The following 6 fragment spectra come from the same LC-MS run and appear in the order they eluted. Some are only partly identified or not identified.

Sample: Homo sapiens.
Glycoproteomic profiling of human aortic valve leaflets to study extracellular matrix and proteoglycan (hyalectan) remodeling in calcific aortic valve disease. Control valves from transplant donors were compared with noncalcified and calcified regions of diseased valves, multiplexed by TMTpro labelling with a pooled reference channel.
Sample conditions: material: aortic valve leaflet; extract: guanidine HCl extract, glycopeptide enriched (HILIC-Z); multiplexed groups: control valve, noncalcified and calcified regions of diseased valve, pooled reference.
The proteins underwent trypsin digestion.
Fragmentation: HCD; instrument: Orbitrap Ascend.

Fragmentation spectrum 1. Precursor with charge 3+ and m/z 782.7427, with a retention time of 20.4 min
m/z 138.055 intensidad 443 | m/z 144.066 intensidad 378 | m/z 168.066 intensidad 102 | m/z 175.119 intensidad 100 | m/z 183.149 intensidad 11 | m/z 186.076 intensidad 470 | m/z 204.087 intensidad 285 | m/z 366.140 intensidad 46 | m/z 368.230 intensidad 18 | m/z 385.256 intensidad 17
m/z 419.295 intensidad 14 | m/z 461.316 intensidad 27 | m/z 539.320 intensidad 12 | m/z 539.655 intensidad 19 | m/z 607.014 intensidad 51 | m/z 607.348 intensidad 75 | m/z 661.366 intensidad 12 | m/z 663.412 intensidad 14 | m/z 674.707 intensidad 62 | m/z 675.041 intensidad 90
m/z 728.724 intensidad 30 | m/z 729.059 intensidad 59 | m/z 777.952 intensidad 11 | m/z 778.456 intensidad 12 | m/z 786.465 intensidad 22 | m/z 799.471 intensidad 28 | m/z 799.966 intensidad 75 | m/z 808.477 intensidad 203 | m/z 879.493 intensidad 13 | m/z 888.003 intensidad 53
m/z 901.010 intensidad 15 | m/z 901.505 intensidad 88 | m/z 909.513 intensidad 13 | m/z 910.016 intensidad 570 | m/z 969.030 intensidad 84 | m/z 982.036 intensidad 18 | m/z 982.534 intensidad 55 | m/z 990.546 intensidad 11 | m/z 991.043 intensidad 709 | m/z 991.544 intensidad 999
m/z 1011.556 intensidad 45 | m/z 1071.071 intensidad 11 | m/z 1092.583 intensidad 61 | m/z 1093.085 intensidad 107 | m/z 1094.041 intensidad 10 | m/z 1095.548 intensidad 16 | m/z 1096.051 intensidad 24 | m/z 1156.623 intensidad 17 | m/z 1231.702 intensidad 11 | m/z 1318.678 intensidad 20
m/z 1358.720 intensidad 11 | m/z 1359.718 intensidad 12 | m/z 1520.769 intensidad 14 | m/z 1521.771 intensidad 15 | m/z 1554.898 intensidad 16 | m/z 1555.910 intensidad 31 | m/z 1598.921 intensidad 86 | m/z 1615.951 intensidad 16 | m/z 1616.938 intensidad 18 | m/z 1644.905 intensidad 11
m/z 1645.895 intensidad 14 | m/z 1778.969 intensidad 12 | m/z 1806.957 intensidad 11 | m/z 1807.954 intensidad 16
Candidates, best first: no reliable match

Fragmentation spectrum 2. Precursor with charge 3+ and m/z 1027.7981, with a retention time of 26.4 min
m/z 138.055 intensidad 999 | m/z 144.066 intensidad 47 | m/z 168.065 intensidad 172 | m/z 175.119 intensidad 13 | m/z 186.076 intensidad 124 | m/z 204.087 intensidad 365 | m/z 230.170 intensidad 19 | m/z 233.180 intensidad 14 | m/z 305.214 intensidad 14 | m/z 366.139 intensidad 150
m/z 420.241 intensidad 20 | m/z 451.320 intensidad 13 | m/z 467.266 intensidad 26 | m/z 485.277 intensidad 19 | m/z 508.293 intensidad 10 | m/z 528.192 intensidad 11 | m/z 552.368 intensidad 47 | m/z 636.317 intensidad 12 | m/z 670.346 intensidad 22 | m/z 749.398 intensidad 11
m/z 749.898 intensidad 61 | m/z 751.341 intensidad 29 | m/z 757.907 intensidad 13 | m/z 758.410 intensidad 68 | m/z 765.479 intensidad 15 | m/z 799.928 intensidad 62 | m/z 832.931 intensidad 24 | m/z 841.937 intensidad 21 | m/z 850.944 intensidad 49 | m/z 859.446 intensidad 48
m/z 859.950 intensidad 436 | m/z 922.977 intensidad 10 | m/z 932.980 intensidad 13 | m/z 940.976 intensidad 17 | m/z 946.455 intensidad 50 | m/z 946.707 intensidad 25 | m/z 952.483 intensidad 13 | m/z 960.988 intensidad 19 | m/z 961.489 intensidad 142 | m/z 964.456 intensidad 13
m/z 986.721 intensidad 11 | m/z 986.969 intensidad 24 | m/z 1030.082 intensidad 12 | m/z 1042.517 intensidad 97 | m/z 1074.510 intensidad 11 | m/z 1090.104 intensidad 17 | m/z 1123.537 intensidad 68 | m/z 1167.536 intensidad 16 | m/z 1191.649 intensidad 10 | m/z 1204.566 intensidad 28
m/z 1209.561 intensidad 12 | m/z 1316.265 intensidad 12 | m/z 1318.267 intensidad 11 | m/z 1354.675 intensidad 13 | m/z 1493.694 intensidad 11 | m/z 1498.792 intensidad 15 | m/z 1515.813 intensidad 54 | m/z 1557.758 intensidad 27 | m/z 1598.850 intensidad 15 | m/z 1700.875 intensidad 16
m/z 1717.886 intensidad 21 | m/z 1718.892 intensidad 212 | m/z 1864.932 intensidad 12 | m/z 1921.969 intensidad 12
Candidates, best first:
- [TMTpro]-DSEDN[Glycan:HexNAc3Hex5Fuc1]VTK[TMTpro], strong, 90%
Fragment assignments:
* 138.055 = HexNAc fragment oxonium
* 859.950 = Y1 2+
* 204.087 = HexNAc oxonium
* 1718.892 = Y1
* 168.065 = HexNAc-2H2O oxonium
* 366.139 = HexHexNAc oxonium
* 961.489 = Y2 2+
* 186.076 = HexNAc-H2O oxonium
* 1042.517 = Y3 2+
* 758.410 = Y0 2+
* 1123.537 = Y4 2+
* 1515.813 = Y0
* 144.066 = HexNAc fragment oxonium
* 552.368 = y2
* 751.341 = b4
* 1204.566 = Y5 2+
* 420.241 = b1
* 765.479 = y4
* 305.214 = cleaved tag
* 932.980 = Y1+Fuc 2+
* 451.320 = y1
* 964.456 = b6
* 1921.969 = Y2
* 636.317 = b3
* 528.192 = Hex2HexNAc oxonium

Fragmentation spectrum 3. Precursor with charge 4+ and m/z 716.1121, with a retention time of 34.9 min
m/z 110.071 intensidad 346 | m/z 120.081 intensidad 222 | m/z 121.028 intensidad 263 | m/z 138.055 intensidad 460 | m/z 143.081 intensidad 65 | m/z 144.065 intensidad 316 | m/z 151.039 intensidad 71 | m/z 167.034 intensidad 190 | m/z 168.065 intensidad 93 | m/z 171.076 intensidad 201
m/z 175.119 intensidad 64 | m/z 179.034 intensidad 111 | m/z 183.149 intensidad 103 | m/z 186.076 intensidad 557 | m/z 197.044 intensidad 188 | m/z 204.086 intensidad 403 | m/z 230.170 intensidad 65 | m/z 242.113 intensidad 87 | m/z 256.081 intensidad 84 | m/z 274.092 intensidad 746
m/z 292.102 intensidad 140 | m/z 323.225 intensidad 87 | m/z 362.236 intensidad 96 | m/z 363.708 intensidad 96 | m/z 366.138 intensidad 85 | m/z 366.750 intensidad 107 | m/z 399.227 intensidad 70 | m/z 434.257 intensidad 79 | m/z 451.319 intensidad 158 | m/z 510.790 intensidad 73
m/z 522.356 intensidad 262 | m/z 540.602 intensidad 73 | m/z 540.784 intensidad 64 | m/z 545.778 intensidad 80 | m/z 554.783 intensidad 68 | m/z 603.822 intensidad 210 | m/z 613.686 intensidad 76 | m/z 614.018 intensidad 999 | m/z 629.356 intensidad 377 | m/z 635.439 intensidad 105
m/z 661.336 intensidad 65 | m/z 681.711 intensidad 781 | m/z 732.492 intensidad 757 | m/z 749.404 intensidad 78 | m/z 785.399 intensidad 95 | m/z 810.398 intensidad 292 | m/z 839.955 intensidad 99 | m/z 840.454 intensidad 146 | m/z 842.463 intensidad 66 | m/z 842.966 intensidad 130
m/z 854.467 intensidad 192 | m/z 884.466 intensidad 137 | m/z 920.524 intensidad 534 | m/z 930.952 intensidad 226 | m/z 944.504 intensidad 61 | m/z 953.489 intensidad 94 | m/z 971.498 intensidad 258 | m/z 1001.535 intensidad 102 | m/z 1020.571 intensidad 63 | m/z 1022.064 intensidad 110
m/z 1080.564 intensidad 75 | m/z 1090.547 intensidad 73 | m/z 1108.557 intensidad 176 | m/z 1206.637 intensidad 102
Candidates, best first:
- [TMTpro]-EYSTVSHPIAK[TMTpro] with O-linked sugar of composition HexNAc2Hex2NeuAc1 (+1021.360 Da) (unlocalised), strong, 90%
Fragment assignments:
* 614.018 = Y0 3+
* 681.711 = Y1 3+
* 732.492 = y4
* 274.092 = NeuAc-H2O oxonium
* 186.076 = HexNAc-H2O oxonium
* 920.524 = Y0 2+
* 138.055 = HexNAc fragment oxonium
* 204.086 = HexNAc oxonium
* 110.071 = imm H
* 144.065 = HexNAc fragment oxonium
* 522.356 = y2
* 971.498 = b6
* 1108.557 = b7
* 451.319 = y1
* 292.102 = NeuAc oxonium
* 884.466 = b5
* 1022.064 = Y1 2+
* 366.750 = y4 2+
* 635.439 = y3
* 785.399 = b4
* 953.489 = b6-H2O
* 168.065 = HexNAc-2H2O oxonium
* 366.138 = HexHexNAc oxonium
* 545.778 = b7-H2O 2+
* 434.257 = b1
* 1080.564 = a7
* 1090.547 = b7-H2O
* 554.783 = b7 2+

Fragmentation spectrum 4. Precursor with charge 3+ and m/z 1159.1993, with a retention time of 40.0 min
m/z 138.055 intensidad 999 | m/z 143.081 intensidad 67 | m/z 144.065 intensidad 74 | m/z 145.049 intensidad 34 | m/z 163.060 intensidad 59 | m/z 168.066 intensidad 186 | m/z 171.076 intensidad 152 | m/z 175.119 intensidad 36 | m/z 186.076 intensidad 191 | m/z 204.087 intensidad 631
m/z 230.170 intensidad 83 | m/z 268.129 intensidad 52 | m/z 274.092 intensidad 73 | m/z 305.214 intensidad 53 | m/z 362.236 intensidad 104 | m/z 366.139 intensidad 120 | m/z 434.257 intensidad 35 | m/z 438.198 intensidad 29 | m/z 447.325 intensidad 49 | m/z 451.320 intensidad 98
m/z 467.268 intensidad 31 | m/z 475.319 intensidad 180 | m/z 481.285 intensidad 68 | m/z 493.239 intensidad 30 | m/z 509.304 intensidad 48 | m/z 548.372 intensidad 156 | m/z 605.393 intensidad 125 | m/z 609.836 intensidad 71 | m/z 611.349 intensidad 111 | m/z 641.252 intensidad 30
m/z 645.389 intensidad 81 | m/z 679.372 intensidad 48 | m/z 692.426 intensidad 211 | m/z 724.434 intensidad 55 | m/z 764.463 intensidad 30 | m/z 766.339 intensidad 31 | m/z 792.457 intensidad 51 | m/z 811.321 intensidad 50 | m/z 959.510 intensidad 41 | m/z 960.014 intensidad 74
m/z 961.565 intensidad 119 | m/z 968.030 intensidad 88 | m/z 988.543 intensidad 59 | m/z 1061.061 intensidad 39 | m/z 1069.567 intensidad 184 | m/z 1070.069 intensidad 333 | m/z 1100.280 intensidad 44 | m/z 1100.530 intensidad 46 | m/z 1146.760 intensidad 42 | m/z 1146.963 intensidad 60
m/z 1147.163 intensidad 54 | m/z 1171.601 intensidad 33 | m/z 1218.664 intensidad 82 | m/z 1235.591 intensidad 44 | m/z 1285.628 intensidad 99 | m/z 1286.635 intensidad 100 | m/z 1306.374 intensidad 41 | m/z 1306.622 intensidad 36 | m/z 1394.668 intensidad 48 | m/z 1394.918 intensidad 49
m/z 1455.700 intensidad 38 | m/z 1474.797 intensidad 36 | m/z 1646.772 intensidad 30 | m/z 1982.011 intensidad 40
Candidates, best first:
- [TMTpro]-EASQNITYIC[Carbamidomethyl]K[TMTpro] plus an N-glycan near 1541 Da; its composition is open, strong, 90%
Fragment assignments:
* 138.055 = HexNAc fragment oxonium
* 204.087 = HexNAc oxonium
* 1070.069 = Y1 2+ iso1
* 186.076 = HexNAc-H2O oxonium
* 168.066 = HexNAc-2H2O oxonium
* 1069.567 = Y1 2+
* 366.139 = HexHexNAc oxonium
* 611.349 = y2
* 451.320 = y1
* 968.030 = Y0 2+
* 144.065 = HexNAc fragment oxonium
* 988.543 = y5
* 724.434 = y3
* 305.214 = cleaved tag
* 434.257 = b1

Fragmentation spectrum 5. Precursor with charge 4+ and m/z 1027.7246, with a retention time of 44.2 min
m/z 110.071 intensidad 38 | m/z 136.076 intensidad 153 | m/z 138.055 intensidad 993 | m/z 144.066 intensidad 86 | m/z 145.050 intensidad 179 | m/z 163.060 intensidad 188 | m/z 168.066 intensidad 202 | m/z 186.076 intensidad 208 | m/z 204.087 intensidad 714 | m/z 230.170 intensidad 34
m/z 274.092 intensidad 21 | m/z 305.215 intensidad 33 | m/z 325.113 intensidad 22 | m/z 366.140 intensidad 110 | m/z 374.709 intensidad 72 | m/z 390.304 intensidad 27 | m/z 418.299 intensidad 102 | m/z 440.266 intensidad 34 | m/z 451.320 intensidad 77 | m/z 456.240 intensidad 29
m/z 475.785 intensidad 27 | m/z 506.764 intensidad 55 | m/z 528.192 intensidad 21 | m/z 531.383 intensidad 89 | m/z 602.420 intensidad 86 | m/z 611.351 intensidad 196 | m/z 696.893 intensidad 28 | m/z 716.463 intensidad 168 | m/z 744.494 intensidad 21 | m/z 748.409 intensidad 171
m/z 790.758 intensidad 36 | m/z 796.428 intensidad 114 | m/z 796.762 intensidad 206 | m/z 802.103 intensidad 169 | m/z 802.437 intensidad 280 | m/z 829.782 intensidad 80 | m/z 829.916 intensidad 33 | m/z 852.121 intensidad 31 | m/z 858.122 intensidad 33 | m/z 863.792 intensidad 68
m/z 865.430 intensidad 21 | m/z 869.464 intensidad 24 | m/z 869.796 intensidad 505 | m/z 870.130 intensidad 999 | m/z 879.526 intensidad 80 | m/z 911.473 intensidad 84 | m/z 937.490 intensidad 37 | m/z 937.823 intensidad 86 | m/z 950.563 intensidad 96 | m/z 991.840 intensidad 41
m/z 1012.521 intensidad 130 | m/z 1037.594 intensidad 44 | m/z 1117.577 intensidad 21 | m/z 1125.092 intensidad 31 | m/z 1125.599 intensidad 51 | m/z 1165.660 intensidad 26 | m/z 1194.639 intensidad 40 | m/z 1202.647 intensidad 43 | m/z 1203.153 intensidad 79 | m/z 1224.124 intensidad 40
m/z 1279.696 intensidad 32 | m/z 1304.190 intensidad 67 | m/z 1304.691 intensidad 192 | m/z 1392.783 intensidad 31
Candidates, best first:
- [TMTpro]-LLANYASQN[Glycan:HexNAc2Hex8]ITYHC[Carbamidomethyl]K[TMTpro] isolated at M+1, strong, 90%
Fragment assignments:
* 870.130 = Y1 3+ iso1
* 138.055 = HexNAc fragment oxonium
* 204.087 = HexNAc oxonium
* 869.796 = Y1 3+
* 802.437 = Y0 3+ iso1
* 186.076 = HexNAc-H2O oxonium
* 168.066 = HexNAc-2H2O oxonium
* 611.351 = y2
* 1304.691 = Y1 2+ iso1
* 748.409 = y3
* 802.103 = Y0 3+
* 716.463 = b4
* 136.076 = imm Y
* 1012.521 = y5
* 366.140 = HexHexNAc oxonium
* 418.299 = b1
* 950.563 = b6
* 531.383 = b2
* 602.420 = b3
* 937.823 = Y2 3+ iso1
* 144.066 = HexNAc fragment oxonium
* 911.473 = y4
* 879.526 = b5
* 1203.153 = Y0 2+ iso1
* 451.320 = y1
* 374.709 = y3 2+
* 1304.190 = Y1 2+
* 506.764 = y5 2+
* 1125.599 = y6
* 1037.594 = b7
* 1202.647 = Y0 2+
* 110.071 = imm H
* 937.490 = Y2 3+
* 305.215 = cleaved tag
* 1279.696 = b9
* 1392.783 = b10
* 456.240 = y4 2+
* 390.304 = a1
* 1165.660 = b8
* 528.192 = Hex2HexNAc oxonium

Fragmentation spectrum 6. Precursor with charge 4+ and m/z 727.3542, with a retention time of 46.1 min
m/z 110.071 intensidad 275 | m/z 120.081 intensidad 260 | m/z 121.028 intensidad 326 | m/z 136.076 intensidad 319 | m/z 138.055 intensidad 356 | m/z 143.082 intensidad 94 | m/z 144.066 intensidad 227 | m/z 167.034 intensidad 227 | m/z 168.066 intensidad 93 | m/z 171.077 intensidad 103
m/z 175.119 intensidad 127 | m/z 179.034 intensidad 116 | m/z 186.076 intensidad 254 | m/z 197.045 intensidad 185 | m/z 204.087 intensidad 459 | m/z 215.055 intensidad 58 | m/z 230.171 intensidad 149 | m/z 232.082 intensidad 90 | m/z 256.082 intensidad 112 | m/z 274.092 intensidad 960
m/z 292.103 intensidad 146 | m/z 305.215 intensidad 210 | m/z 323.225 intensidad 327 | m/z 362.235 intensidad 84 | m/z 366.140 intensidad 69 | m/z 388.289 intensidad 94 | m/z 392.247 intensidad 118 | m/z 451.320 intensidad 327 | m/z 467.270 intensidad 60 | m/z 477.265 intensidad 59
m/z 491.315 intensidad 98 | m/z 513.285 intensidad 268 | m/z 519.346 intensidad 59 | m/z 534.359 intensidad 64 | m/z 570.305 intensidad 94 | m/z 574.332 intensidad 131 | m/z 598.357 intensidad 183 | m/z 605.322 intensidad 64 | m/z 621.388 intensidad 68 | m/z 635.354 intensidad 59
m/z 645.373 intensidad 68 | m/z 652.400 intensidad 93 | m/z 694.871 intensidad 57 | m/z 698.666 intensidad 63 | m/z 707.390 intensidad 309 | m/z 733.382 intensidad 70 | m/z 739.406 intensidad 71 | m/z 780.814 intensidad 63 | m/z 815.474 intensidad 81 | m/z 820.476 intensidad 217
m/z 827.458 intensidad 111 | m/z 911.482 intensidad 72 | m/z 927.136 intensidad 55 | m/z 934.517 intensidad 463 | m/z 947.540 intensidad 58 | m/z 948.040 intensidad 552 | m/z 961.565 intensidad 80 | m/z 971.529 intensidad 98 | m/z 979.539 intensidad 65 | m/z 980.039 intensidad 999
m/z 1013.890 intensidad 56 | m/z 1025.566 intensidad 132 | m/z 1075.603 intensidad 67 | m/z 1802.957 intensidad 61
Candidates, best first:
- [TMTpro]-SVSEINPTTQM[Oxidation]K[TMTpro] and O-linked sugar of composition HexNAc1Hex1NeuAc2 (+947.323 Da), position not fixed by the fragments, strong, 90%
Fragment assignments:
* 980.039 = Y0 2+
* 274.092 = NeuAc-H2O oxonium
* 934.517 = b6
* 204.087 = HexNAc oxonium
* 138.055 = HexNAc fragment oxonium
* 451.320 = y1
* 707.390 = b4
* 513.285 = y6 2+
* 186.076 = HexNAc-H2O oxonium
* 144.066 = HexNAc fragment oxonium
* 820.476 = b5
* 305.215 = cleaved tag
* 598.357 = y2
* 292.103 = NeuAc oxonium
* 1025.566 = y6
* 392.247 = b1
* 827.458 = y4
* 491.315 = b2
* 570.305 = y7 2+
* 168.066 = HexNAc-2H2O oxonium
* 961.565 = y6-CH4SO
* 911.482 = y5-NH3
* 366.140 = HexHexNAc oxonium
* 1075.603 = y7-CH4SO
* 534.359 = y2-CH4SO